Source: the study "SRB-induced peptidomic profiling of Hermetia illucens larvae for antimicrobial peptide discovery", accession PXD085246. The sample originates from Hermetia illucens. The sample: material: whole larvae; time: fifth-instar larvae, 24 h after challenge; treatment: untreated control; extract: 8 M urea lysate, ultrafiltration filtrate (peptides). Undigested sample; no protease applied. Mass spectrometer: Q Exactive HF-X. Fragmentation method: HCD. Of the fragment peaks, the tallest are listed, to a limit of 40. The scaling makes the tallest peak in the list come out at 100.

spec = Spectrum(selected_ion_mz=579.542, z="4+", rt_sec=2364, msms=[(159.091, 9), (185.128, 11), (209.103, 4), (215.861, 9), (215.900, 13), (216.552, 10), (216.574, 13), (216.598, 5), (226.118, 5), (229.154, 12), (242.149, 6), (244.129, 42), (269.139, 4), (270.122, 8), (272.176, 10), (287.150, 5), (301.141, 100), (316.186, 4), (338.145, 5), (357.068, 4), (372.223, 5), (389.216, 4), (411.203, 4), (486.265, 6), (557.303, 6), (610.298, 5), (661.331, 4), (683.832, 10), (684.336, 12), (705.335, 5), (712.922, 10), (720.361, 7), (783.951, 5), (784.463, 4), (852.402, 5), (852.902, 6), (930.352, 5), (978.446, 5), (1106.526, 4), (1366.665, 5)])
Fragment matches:
y2: 244.129
y3: 372.223
y4: 486.265
y5: 557.303
y6: 720.361
y8: 978.446
y9: 1106.526
y11: 1366.665
y11++: 683.832
y14++: 852.402
b2: 185.128
y2-H2O: 226.118
int EAH: 338.145
int PYK: 389.216
imm. W: 159.091
y11++ 13C: 684.336
y14++ 13C: 852.902
Best match: ALQWIEAHPYKEEYANKPQ
Posterior probability: 99%
Also possible: none found
Modifications: none | Molecular formula: C107H155N27O31 | Matched intensity: 37% | Bonds covered: 10 of 18 | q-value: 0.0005 | Precursor neutral mass: 2314.139 Da